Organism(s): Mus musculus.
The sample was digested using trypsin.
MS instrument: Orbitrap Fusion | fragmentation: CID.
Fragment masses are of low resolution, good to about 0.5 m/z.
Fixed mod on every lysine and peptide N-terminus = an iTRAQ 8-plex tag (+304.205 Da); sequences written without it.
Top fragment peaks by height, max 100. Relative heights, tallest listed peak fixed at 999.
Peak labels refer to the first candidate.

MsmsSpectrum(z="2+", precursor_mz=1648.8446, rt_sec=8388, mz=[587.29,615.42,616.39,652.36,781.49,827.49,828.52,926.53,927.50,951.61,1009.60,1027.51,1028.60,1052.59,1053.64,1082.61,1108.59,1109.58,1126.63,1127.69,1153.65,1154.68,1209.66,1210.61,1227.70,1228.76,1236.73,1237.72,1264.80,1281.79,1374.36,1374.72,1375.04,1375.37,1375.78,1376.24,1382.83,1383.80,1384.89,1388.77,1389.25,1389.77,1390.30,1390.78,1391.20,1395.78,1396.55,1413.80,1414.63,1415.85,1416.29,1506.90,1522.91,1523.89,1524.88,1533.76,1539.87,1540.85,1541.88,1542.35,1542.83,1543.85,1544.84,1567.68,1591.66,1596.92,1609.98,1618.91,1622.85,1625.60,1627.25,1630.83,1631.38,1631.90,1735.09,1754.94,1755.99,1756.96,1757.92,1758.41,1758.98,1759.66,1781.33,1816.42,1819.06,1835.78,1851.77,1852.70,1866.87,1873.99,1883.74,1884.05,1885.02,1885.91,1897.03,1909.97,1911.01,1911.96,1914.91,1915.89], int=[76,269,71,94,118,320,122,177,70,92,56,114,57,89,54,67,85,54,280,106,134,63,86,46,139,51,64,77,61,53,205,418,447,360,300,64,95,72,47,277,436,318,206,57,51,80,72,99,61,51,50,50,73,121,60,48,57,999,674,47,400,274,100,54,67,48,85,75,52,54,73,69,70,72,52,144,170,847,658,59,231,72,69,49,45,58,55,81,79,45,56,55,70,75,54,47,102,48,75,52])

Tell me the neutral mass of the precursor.
The expression (m/z − 1.00728) × 2 evaluates to 3295.675 Da.

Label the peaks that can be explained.
652.36: y3 | 781.49: y4 | 951.61: y6 | 1052.59: y7 | 1153.65: y8 | 1281.79: y9 | 1382.83: y10 | 1540.85: y12 | 1754.94: y14 | 1884.05: y15 | 615.42: b2 | 827.49: b4 | 926.53: b5 | 1027.51: b6 | 1126.63: b7 | 1227.70: b8 | 1413.80: b9 | 1756.96: b12 | 1914.91: b14 | 1264.80: y9-NH3 | 1522.91: y12-H2O | 1523.89: y12-NH3 | 1866.87: y15-NH3 | 1009.60: b6-H2O | 1108.59: b7-H2O | 1209.66: b8-H2O | 1395.78: b9-H2O | 1897.03: b14-H2O | 587.29: a2 | 616.39: b2 M+1 | 828.52: b4 M+1 | 927.50: b5 M+1 | 1028.60: b6 M+1 | 1053.64: y7 M+1 | 1127.69: b7 M+1 | 1154.68: y8 M+1 | 1210.61: b8-H2O M+1 | 1228.76: b8 M+1 | 1383.80: y10 M+1 | 1414.63: b9 M+1 | 1541.88: y12 M+1 | 1755.99: y14 M+1 | 1757.92: b12 M+1 | 1885.02: y15 M+1 | 1915.89: b14 M+1

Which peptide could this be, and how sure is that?
YFPDVTVTWEVDGTTQTTGIENSK
Estimated probability: 0.99

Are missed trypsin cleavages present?
None.

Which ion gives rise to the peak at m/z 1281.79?
m/z 1281.79 is assigned as y9, that is, the last 9 residues (QTTGIENSK), charge 1+.